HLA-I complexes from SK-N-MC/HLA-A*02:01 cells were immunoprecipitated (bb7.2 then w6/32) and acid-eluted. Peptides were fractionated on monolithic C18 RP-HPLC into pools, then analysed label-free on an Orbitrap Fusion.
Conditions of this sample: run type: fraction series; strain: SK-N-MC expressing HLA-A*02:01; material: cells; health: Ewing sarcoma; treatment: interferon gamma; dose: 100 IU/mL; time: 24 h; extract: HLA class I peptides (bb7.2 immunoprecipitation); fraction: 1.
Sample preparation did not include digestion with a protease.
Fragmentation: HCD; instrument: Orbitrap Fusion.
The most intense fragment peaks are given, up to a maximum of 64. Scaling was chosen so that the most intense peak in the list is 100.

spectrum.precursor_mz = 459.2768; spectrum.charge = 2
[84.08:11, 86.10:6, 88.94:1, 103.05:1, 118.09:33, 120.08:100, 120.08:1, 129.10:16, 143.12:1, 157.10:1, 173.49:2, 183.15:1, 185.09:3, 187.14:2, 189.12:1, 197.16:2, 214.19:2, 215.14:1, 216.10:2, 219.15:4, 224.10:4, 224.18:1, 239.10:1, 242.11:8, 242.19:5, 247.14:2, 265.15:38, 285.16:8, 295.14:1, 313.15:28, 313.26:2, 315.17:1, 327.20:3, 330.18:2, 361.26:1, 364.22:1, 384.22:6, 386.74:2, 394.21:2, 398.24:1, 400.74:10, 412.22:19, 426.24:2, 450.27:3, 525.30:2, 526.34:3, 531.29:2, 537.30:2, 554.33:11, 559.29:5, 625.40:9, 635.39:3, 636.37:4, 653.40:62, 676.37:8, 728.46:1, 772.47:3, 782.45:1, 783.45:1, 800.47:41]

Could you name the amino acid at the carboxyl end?
Valine, i.e. V.

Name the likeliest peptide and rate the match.
KLPSGAVFV
Match probability: 99%

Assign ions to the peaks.
y1 118.09, y2 265.15, y3 364.22, y7 676.37, b2 242.19, b6 554.33, b7 653.40, b7++ 327.20, b8 800.47, b8++ 400.74, y2-H2O 247.14, b2-H2O 224.18, b6-NH3 537.30, b7-H2O 635.39, b7-NH3 636.37, b8-H2O 782.45, b8-NH3 783.45, a2 214.19, a6 526.34, a7 625.40, a8 772.47, p-H2O++ 450.27, internal PS-CO 157.10, internal PS 185.09, internal SGA 216.10, internal PSG-H2O 224.10, internal PSG 242.11, internal PSGA 313.15, internal SGAV 315.17, internal PSGAV 412.22, internal PSGAVF 559.29, immonium K-NH3 84.08, immonium L/I 86.10, immonium F 120.08

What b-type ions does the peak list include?
b2, b6, b7 and b8.

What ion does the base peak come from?
m/z 120.08 is identified as immonium F, representing the immonium ion of phenylalanine.

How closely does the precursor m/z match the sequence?
The theoretical value, m/z 459.2764, yields a relative error of +0.9 ppm.